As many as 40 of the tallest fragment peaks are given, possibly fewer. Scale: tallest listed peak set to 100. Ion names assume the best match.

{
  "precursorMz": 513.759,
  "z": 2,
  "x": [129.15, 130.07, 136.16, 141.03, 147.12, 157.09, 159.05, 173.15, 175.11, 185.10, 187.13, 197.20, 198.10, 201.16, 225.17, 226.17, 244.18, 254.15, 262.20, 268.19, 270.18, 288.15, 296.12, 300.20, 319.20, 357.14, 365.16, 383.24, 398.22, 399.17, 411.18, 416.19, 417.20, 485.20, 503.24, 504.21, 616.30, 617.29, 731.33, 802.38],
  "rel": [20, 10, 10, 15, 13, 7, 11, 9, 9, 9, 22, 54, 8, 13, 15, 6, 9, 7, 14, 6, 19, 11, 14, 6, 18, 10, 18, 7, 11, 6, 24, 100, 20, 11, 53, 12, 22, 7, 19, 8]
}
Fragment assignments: y1+ (147.12), y2+ (262.20), y3+ (319.20), y4+ (416.19), y5+ (503.24), y6+ (616.30), y7+ (731.33), y8+ (802.38), b2+ (225.17), b3+ (296.12), b4+ (411.18), y1-H2O+ (129.15), y4-H2O+ (398.22), y5-H2O+ (485.20), a2+ (197.20), a3+ (268.19), a4+ (383.24), y4+ 13C (417.20), y5+ 13C (504.21), y6+ 13C (617.29)
Call: [-17.0265]-QIADLSPGDK (prob. 0.99)
Chemical formula: C44H71N11O17
Explained intensity: 68%
Bond coverage: 8 of 9
From protein: NCK-interacting protein with SH3 domain (Nckipsd, Q9ESJ4)
Position in protein: 638-647
Protein's organism: Mus musculus

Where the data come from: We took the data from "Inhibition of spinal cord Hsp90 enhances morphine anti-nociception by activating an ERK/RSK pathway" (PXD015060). Taxonomy: Mus musculus. Note that the instrument was Orbitrap Fusion Lumos. Fragment m/z values are accurate only to about 0.5.